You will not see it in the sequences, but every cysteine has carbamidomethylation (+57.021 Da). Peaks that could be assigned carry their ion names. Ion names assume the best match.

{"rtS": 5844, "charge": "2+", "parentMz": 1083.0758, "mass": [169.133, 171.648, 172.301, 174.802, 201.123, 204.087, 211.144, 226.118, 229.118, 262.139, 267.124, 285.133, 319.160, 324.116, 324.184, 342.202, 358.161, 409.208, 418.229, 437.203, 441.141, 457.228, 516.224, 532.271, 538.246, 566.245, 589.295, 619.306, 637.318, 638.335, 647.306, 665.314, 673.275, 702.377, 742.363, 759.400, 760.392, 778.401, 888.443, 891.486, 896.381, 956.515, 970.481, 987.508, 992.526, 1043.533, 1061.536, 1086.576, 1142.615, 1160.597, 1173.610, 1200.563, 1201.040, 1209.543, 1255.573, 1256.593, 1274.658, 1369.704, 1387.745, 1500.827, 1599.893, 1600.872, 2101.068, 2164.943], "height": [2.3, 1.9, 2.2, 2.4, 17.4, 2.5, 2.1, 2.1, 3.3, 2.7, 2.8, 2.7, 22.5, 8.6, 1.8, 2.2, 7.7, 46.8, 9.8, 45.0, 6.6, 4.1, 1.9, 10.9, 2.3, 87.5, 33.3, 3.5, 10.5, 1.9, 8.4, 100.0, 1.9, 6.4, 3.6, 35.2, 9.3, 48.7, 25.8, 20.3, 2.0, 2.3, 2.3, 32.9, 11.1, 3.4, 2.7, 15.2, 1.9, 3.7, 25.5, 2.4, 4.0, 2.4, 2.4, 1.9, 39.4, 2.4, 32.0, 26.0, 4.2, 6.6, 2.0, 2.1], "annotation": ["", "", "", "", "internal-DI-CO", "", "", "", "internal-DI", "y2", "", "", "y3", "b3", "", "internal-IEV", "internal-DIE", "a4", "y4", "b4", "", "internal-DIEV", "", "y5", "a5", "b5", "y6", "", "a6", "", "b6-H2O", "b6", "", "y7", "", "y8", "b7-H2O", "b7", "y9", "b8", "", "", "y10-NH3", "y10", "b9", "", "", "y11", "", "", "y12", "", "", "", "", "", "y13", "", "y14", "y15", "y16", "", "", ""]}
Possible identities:
- (pyro)-QPDIEVLLTSVVEGLGNVGDK: secure, 99%
Modifications: cyclisation to pyroglutamate on the N-terminus
Monoisotopic mass: 2164.1263 Da
Mass error: +4.9 ppm
Explained intensity: 90%
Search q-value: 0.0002
From protein: Large ribosomal subunit protein bL9m (PSYICH_LOCUS11405, A0A9P0GF91)
Position in protein: 72-92
Measured neutral mass: 2164.137 Da
Order not shown by the fragments: Q1-D3, D20-K21

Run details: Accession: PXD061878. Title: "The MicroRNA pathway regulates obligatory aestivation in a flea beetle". Source species: Psylliodes chrysocephalus. Conditions of this sample: material: whole body, adult females (pool of 4). Protease for the digest: trypsin. Note that the data were acquired on Q Exactive with HCD fragmentation.